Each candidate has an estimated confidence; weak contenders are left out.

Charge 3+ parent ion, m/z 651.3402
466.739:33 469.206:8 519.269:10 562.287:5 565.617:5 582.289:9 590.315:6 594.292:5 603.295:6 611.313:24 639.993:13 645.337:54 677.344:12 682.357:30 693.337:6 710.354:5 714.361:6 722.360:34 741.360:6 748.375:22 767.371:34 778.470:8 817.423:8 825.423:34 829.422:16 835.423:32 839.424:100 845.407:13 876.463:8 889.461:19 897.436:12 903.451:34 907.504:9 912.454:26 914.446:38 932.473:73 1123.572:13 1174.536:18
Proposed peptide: RPEIDAFSEELRPHQK [99%]
Chemical formula: C85H134N26O27
Theoretical neutral mass: 1950.9912 Da
Error: +3.9 ppm
Explained intensity: 47%
Backbone bonds with an ion: 8 of 15
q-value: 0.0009
Observed mass: 1950.999 Da
Stretches of unproven order: R1-D5, S8-E9, L11-R12, P13-H14
Identified fragments: y9++ (562.29), b5-NH3 (594.29), b5 (611.31), p-H2O+++ (645.34), b6 (682.36), b12++ (722.36), y6 (778.47), b7 (829.42), b14++ (839.42), y15-H2O++ (889.46), b15++ (903.45), y7 (907.50), y9 (1123.57), b10 (1174.54)

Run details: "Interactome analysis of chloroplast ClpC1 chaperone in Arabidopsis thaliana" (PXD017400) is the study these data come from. Sample species: Arabidopsis thaliana. The sample: material: rosette leaf, StrepTactin affinity eluate. The digesting enzyme was trypsin. MS/MS acquired on Q Exactive.